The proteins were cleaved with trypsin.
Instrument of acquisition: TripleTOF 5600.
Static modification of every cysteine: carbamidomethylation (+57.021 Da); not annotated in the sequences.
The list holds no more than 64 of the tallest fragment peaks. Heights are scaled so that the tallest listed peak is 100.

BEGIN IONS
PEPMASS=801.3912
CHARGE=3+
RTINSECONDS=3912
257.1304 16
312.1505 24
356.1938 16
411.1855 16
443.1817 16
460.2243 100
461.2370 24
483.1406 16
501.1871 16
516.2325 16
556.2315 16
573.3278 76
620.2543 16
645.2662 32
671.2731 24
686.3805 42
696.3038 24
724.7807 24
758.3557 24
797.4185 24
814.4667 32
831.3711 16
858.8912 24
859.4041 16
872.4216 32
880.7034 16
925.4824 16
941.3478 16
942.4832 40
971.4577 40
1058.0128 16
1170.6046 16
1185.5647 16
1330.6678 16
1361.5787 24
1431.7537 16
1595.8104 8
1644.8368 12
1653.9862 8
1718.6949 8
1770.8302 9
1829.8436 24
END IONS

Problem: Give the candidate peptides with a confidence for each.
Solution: DTLGQ[Deamidated]EINVTCEVQQLLGNNR, probability 95%

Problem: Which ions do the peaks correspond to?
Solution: 460.2243 y4; 814.4667 y7; 1170.6046 y10; 1330.6678 y11; 1644.8368 y14; 516.2325 b5; 645.2662 b6; 758.3557 b7; 971.4577 b9; 1361.5787 b12; 1829.8436 b16; 797.4185 y7-NH3; 925.4824 y8-NH3; 312.1505 b3-H2O; 356.1938 internal-VQQ

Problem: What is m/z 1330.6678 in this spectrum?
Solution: At m/z 1330.6678: y11, corresponding to the last 11 residues (CEVQQLLGNNR), charge 1+.